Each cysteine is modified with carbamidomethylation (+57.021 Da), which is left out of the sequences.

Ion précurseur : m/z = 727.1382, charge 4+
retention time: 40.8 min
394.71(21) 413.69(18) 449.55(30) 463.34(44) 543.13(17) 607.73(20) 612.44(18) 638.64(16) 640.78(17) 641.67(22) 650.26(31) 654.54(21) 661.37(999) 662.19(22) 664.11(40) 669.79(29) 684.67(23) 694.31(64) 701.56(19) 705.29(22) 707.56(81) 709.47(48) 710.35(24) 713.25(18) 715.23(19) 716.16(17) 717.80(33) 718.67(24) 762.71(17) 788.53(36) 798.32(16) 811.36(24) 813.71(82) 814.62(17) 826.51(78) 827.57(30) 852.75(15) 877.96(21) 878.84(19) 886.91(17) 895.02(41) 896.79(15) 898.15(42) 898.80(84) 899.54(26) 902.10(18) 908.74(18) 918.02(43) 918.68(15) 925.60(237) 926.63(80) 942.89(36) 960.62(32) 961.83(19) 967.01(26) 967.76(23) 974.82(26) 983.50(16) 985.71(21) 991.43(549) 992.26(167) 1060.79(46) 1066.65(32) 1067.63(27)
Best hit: YSHPVEIVPEEGIEIEVPSQTKVVVK, probable
Modifications: none; Calculated monoisotopic mass: 2904.5484 Da; Cleavages seen: 5 of 25; Source protein: Large ribosomal subunit protein uL6 (rplF, P46898); Location: 110-135; Measured neutral mass: 2904.524 Da; Specificity: one end was not made by the enzyme
Assignments:
- 661.37: y18³⁺
- 813.71: y15²⁺
- 826.51: b7
- 827.57: b7 13C
- 877.96: y16²⁺
- 925.60: b8
- 926.63: b8 13C
- 985.71: y9
- 991.43: y18²⁺
- 1066.65: y10-H2O

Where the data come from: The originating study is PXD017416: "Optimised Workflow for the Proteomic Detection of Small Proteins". The sample was taken from Bacillus subtilis subsp. subtilis str. 168. Experimental condition: strain: 168 trp+; material: cells (intracellular proteins); extract: Arg-C digest; method: LTQ Orbitrap Elite, CID. Fragmentation: CID. MS2 resolution: low (0.5 m/z tolerance).